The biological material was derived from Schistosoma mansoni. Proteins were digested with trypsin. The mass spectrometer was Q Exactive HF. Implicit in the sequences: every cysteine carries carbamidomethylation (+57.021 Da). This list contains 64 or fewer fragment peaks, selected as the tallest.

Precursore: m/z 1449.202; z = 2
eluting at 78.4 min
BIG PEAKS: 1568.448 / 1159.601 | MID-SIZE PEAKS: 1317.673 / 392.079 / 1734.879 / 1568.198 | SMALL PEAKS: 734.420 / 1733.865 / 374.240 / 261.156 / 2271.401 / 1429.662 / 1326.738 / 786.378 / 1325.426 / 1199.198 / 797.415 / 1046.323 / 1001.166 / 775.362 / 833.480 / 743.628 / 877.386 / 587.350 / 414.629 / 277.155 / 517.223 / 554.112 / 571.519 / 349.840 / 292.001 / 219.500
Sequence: YLESSNVEELSSELGTPNDVFNVINK
ID confidence: fairly confident
Could also be: nothing close
Molecular formula: C126H197N31O47; Share of listed intensity explained: 41%; Cleavages seen: 9 of 25; Protein's organism: Schistosoma mansoni; Measured neutral mass: 2896.389 Da; Order taken from the database: Y1-L2, E3-L10, S11-L14, G15-T16, P17-D19, N22-V23, N25-K26
Assigned peaks: 261.16 = y2, 277.16 = b2, 374.24 = y3, 587.35 = y5, 734.42 = y6, 775.36 = b7-H2O, 833.48 = y7, 1159.60 = y10, 1317.67 = y12, 1733.87 = y16, 1734.88 = y16 13C